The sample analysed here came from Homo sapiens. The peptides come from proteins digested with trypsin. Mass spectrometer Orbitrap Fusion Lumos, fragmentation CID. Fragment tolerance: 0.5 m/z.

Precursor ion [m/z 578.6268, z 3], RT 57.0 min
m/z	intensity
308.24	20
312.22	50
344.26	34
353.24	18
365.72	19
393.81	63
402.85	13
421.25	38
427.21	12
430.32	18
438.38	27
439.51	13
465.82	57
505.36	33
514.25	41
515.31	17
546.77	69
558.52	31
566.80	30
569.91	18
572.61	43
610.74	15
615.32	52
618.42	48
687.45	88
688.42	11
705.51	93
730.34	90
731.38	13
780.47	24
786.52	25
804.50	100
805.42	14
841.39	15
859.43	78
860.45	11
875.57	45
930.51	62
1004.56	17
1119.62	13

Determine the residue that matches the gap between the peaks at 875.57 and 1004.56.
That is a gap of 128.99, so it matches glutamate (E) (residue mass 129.04).

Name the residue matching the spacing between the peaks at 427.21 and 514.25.
Gap 87.04: serine (S), residue mass 87.03.

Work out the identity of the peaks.
mz,ion
312.22,y2 +HR
427.21,y3 +D
514.25,y4 +S
615.32,y5 +T
308.24,y5++
730.34,y6 +D
365.72,y6++
859.43,y7 +E
430.32,y7++
930.51,y8 +A
465.82,y8++
505.36,b2 +(+229.16)-QF
618.42,b3 +L
705.51,b4 +S
353.24,b4++
804.50,b5 +V
402.85,b5++
875.57,b6 +A
438.38,b6++
1004.56,b7 +E
1119.62,b8 +D
610.74,b9++ +T
780.47,b12++ +SDH
841.39,y7-H2O
687.45,b4-H2O
786.52,b5-H2O
572.61,parent-H2O+++
731.38,y6 M+1
805.42,b5 M+1
860.45,y7 M+1

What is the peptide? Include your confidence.
- (+229.16)-QFLSVAEDTSDHR (0.99)